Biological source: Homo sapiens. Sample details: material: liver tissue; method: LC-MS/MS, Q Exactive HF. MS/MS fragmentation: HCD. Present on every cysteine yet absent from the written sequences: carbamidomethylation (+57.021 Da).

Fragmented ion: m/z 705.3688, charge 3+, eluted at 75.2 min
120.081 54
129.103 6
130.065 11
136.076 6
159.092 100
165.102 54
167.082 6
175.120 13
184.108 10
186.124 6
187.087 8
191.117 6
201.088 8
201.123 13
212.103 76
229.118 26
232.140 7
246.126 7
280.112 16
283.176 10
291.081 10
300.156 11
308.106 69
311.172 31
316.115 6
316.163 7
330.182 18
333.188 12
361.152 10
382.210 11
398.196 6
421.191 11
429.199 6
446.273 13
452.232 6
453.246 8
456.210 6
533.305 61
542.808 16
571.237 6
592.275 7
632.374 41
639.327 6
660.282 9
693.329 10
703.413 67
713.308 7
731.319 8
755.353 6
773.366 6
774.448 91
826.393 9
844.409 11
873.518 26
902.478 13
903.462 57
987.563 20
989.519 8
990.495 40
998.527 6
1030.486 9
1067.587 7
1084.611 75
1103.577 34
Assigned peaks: 175.120: y1 +R; 232.140: y2 +G; 333.188: y3 +T; 446.273: y4 +I; 533.305: y5 +S; 632.374: y6 +V; 703.413: y7 +A; 774.448: y8 +A; 873.518: y9 +V; 987.563: y10 +N; 1084.611: y11 +P; 542.808: y11^2; 229.118: b2 +ID; 300.156: b3 +A; 429.199: b4 +E; 773.366: b8; 844.409: b9 +A; 1030.486: b10 +W; 316.163: y3-17; 1067.587: y11-17; 755.353: b8-18; 826.393: b9-18; 201.123: a2; 184.108: internal PN-28; 201.088: internal AE; 212.103: internal PN; 311.172: internal PNV; 316.115: internal DAE; 382.210: internal PNVA; 453.246: internal PNVAA; 159.092: W immonium
Call: IDAETTAAAWPNVAAVSITGR
Certainty: 99%
Mods: none; Calculated mass: 2113.0804 Da; Precursor mass error: +2.0 ppm; Protein match: Triokinase/FMN cyclase (TKFC, Q3LXA3); Protein positions: 327-347; Precursor neutral mass: 2113.085 Da